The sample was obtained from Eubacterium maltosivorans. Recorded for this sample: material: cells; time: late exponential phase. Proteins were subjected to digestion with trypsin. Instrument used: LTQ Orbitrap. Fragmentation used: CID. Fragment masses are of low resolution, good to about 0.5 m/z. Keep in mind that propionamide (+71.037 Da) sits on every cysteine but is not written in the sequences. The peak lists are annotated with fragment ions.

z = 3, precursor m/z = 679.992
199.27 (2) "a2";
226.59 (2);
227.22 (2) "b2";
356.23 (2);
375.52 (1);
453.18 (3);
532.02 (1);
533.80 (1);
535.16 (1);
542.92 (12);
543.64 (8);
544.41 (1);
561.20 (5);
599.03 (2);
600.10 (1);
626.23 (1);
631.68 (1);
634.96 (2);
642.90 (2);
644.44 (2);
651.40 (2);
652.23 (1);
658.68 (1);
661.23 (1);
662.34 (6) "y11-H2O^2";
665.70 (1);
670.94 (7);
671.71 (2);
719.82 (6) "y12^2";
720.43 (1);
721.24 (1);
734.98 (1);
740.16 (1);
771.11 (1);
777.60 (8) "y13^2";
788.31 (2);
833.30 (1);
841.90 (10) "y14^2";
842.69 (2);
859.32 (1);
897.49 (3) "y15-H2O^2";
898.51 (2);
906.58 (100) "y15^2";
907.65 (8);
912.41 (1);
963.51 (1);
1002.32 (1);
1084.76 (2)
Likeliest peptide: LIEEDPTMSFNRNNETK (0.90)
Mods: none | Elemental formula: C85H136N24O32S | Matched intensity: 60% | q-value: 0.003 | Protein: Elongation factor G (fusA, A0A4P9CBN8) | Residues the ladder does not order: P6-K17